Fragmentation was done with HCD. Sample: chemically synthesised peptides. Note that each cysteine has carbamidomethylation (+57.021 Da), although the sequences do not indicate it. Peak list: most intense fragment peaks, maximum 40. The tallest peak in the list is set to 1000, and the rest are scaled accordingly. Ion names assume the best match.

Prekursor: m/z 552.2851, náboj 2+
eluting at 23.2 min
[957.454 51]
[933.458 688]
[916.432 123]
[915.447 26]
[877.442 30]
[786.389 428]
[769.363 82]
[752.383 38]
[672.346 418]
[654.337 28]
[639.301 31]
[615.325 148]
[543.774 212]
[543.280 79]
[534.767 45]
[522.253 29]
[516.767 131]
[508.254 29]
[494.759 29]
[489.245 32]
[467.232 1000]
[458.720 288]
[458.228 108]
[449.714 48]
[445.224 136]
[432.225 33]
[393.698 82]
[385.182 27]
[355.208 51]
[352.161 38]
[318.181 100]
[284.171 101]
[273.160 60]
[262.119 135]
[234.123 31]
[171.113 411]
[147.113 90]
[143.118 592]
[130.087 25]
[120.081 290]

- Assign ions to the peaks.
  147.11 y1; 284.17 y2; 355.21 y3; 615.33 y5; 672.35 y6; 786.39 y7; 393.70 y7 2+; 933.46 y8; 467.23 y8 2+; 516.77 y9 2+; 171.11 b2; 318.18 b3; 432.23 b4; 489.25 b5; 957.45 b9; 130.09 y1-NH3; 769.36 y7-NH3; 385.18 y7-NH3 2+; 916.43 y8-NH3; 458.72 y8-NH3 2+; 508.25 y9-NH3 2+; 143.12 a2; 543.28 precursor-H2O 2+; 543.77 precursor-NH3 2+; 234.12 internal-FN-CO; 262.12 internal-FN; 120.08 imm(F)

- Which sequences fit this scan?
  AVFNGPYAHK (secure, 99%)

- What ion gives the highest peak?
  Identity of m/z 467.232: y8 2+ - the last 8 residues (FNGPYAHK), charge 2+.

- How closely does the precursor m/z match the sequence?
  Since the calculated m/z is 552.2853, the error works out to -0.3 ppm.

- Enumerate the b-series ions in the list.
  b2, b3, b4, b5 and b9.